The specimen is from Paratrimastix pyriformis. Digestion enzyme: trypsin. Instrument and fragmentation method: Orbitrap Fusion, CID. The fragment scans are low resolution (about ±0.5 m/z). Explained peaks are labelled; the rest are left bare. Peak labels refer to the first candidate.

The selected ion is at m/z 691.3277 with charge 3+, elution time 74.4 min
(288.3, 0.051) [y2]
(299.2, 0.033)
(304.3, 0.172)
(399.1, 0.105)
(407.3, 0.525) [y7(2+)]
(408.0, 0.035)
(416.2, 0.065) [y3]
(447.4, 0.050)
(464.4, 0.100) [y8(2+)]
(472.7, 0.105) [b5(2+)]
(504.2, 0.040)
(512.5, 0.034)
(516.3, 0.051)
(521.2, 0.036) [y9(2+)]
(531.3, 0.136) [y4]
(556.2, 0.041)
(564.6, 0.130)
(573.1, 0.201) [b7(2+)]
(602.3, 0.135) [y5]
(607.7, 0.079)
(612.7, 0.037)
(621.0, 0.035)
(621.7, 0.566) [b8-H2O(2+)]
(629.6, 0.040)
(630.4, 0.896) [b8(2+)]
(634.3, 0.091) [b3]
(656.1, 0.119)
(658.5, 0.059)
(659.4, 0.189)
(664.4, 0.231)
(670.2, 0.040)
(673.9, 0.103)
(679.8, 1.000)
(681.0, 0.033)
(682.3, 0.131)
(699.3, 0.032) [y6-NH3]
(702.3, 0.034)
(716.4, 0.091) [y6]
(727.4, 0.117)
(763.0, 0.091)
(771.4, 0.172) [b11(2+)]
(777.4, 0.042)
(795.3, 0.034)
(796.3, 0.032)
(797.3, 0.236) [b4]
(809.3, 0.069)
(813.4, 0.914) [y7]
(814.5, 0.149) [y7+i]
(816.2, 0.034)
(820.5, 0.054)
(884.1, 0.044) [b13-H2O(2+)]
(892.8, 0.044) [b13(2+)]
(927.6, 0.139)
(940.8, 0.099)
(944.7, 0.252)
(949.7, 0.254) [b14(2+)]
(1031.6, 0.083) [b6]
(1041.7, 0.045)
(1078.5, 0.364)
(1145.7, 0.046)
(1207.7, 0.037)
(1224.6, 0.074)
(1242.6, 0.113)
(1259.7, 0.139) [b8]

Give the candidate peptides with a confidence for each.
1) (tmt)-QM(ox)EYFSNNPNADQIR 0.99

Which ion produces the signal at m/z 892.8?
The ion observed at m/z 892.8 is b13(2+). It represents the first 13 residues (QMEYFSNNPNADQ), charge 2+.

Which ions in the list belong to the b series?
b3, b4, b5, b6, b7, b8, b11, b13 and b14.

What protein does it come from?
Vesicle-associated membrane protein 7B (PAPYR_5991, A0ABQ8UK34), residues 112 to 126.

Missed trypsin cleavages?
No, none.